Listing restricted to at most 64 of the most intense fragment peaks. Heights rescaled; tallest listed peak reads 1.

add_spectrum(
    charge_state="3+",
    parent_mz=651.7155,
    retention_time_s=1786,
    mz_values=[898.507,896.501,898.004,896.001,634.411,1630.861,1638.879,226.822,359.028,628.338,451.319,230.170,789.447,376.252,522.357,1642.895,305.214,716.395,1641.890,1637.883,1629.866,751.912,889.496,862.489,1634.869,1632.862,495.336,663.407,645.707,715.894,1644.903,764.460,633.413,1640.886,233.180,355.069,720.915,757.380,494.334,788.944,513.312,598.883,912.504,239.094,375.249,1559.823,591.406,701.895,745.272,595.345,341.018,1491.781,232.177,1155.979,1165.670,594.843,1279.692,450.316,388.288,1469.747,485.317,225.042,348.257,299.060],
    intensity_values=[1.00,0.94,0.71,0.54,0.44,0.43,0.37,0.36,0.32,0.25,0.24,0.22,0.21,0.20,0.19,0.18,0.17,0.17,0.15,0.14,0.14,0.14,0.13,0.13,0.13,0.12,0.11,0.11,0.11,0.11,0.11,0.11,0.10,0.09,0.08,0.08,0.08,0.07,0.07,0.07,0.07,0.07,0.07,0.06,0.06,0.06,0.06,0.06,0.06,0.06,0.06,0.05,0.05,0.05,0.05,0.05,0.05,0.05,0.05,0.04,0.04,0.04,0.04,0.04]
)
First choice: [TMTpro]-AHDEK[TMTpro]NQAK[TMTpro] (99%)
Modified residues: a TMTpro tag on the N-terminus, a TMTpro tag on K5 and a TMTpro tag on K9 | Elemental formula: C66[13C]21H144N18[15N]6O25 | Error: -0.7 ppm | Intensity explained: 22% | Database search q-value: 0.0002 | Source protein: Small ribosomal subunit protein uS17 (rpsQ, Q6MJ23) | Residues: 51-59 | Taxon: Bdellovibrio bacteriovorus | Measured neutral mass: 1952.125 Da
Labelled peaks:
628.338: b3
451.319: y1
789.447: y8++
376.252: b1
522.357: y2
305.214: intact tag
716.395: b7++
751.912: b8++
663.407: y6++
645.707: prec-H2O+++
764.460: y4
720.915: y7++
757.380: b4
513.312: b2
598.883: y5++
595.345: b5++
485.317: a2
348.257: a1

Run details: Sample origin: Bdellovibrio bacteriovorus HD100. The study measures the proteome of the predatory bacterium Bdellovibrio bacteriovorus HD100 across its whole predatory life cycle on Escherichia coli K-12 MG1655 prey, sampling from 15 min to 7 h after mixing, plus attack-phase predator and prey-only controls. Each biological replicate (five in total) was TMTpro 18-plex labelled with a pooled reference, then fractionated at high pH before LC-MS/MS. Proteins were digested with trypsin. MS/MS acquired on Orbitrap Fusion Lumos.